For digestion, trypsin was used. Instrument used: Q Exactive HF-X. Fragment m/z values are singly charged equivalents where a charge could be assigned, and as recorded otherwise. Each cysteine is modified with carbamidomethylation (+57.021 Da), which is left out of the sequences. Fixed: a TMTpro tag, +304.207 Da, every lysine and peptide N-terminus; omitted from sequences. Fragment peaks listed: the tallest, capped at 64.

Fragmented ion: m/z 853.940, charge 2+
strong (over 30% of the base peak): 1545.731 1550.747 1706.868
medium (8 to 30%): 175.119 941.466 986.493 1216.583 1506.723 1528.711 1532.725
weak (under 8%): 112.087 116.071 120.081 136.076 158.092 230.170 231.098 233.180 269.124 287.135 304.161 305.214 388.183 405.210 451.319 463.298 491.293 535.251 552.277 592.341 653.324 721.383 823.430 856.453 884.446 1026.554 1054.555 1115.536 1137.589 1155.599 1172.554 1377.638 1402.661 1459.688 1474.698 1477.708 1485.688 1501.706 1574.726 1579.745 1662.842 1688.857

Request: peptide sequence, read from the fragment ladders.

With a charge of 2+, the precursor at m/z 853.940 amounts to 1705.865 Da as a neutral molecule.

y ladder from the C-terminus, baseline water + proton = 19.018:
y1 175.119: +156.101 = R
y2 304.161: +129.042 = E
y3 405.210: +101.049 = T
y4 552.277: +147.067 = F
y5 653.324: +101.047 = T
y7 823.430: +170.106 = a mass that would fit A + V, or G + L/I
y8 986.493: +163.063 = Y
y9 1115.536: +129.043 = E
y10 1216.583: +101.047 = T
The whole peptide (MH+) lies 490.29 above the last y ion, matching W with the terminal +304.21

b fragments, read from the N-terminus, starting with one proton (1.007):
b1 491.293: +490.286 = W with the terminal +304.21
b2 592.341: +101.048 = T
b3 721.383: +129.042 = E
b4 884.446: +163.063 = Y
b5 941.466: +57.020 = G
b6 1054.555: +113.089 = L/I
b7 1155.599: +101.044 = T

The matching sequence is WTEYGLTFTER, which has a calculated mass of 1705.864 Da. Telling L from I takes more than these masses.

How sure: 0.99
Peaks accounted for: y1+ = 175.119, y2+ = 304.161, y3+ = 405.210, y4+ = 552.277, y5+ = 653.324, y7+ = 823.430, y8+ = 986.493, y9+ = 1115.536, y10+ = 1216.583, b1+ = 491.293, b2+ = 592.341, b3+ = 721.383, b4+ = 884.446, b5+ = 941.466, b6+ = 1054.555, b7+ = 1155.599, y1-NH3+ = 158.092, y2-NH3+ = 287.135, y3-NH3+ = 388.183, y4-NH3+ = 535.251, b7-H2O+ = 1137.589, a1+ = 463.298, a4+ = 856.453, a6+ = 1026.554, p+ = 1706.868, imm R-NH3 = 112.087, imm F = 120.081, imm Y = 136.076, tag ion = 305.214